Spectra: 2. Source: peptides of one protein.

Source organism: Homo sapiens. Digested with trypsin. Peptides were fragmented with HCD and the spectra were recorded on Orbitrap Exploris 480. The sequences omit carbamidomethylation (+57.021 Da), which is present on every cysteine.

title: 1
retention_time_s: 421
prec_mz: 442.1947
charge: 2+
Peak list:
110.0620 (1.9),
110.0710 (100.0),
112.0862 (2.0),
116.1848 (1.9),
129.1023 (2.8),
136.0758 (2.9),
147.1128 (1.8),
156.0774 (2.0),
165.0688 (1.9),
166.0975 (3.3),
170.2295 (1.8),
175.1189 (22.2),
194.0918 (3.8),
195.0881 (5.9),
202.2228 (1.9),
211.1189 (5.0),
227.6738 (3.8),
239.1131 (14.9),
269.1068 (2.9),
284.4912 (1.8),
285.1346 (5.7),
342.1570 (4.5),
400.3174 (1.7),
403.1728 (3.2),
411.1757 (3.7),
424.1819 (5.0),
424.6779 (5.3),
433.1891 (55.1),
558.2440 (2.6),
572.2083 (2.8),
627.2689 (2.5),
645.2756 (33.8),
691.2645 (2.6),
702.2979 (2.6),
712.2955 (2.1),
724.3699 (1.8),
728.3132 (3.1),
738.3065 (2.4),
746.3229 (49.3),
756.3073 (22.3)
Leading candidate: HTSDMHR (confidence 0.98)
Ion assignments:
175.1189: y1 +R
558.2440: y4 +DMH
645.2756: y5 +S
746.3229: y6 +T
239.1131: b2 +HT
572.2083: b5 +SDM
627.2689: y5-H2O
728.3132: y6-H2O
691.2645: b6-H2O
211.1189: a2
433.1891: precursor-H2O++
269.1068: int(MH)
110.0710: imm(H)
112.0862: imm(R-NH3)

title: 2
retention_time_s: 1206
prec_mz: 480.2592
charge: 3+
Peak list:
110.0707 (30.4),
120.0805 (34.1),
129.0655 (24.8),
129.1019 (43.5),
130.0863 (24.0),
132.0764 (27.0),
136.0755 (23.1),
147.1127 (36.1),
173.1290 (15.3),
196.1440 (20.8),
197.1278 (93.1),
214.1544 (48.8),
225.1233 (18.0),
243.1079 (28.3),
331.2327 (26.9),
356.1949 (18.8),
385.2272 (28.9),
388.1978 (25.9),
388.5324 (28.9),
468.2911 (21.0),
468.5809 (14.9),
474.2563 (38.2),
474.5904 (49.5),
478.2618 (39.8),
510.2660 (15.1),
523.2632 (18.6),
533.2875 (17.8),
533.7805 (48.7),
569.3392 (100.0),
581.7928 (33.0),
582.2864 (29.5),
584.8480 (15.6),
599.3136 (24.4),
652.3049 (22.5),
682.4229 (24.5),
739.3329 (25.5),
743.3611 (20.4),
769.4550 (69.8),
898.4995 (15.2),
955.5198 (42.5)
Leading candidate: QINQGESITHALK (confidence 0.99)
Ion assignments:
147.1127: y1 +K
331.2327: y3 +AL
468.2911: y4 +H
569.3392: y5 +T
682.4229: y6 +I
769.4550: y7 +S
385.2272: y7++
898.4995: y8 +E
955.5198: y9 +G
478.2618: y9++
599.3136: y11++ +NQ
356.1949: b3 +QIN
129.1019: y1-H2O
130.0863: y1-NH3
533.2875: y10-H2O++
533.7805: y10-NH3++
225.1233: b2-NH3
523.2632: b5-H2O
652.3049: b6-H2O
739.3329: b7-H2O
214.1544: a2
474.2563: precursor-H2O+++
243.1079: int(NQ)
110.0707: imm(H)
474.5904: precursor-H2O+++ isotope

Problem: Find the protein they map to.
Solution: Adenylyl cyclase-associated protein 1 (CAP1, Q01518).

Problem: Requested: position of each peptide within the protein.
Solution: HTSDMHR (23-29), QINQGESITHALK (260-272).

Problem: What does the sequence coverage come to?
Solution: The sequence coverage is 20 of 475 residues, equal to 4%.